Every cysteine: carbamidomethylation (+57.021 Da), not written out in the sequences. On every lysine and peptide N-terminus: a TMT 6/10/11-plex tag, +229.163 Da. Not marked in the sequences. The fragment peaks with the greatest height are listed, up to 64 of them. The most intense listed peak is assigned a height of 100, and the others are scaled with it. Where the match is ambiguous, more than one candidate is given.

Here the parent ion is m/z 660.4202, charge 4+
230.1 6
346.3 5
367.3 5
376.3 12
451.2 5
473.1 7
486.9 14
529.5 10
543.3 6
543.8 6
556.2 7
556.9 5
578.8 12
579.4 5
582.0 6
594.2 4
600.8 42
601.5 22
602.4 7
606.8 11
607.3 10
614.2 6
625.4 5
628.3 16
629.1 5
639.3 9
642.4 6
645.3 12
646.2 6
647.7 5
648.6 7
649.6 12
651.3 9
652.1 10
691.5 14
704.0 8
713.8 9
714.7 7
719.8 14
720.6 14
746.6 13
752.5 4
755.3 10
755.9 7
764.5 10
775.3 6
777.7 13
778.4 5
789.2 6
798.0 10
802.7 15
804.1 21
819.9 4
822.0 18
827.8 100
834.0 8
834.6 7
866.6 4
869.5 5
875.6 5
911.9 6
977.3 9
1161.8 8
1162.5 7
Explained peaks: b7^2+ 600.8, b5^2+ 486.9, y8^2+ 719.8, y9^2+ 777.7, y1 376.3, y6^2+ 606.8, b10^2+ 764.5, y13^2+ 977.3, b9^2+ 713.8, y10^2+ 834.0, y11^2+ 869.5, y2^2+ 367.3
Best match: KVSQALDILTYTNKK 99%
Molecular formula: C109[13C]16H212N24[15N]4O32 | Backbone bonds with an ion: 9 of 14 | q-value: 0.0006 | Protein: Large ribosomal subunit protein uL22 (rplV, P61177) | Protein's organism: Escherichia coli | Neutral mass: 2637.652 Da

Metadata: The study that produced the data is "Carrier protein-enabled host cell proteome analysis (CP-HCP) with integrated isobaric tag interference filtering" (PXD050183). The sample under study is from Escherichia coli. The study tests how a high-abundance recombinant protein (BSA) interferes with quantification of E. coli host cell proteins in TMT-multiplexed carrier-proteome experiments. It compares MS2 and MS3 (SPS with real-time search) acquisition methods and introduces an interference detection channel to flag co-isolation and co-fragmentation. Conditions of this sample: strain: DH5-alpha; material: cell lysate digest; medium: LB broth. The sample was digested using trypsin. Mass spectrometer Orbitrap Fusion, fragmentation CID. Fragment masses are of low resolution, good to about 0.5 m/z.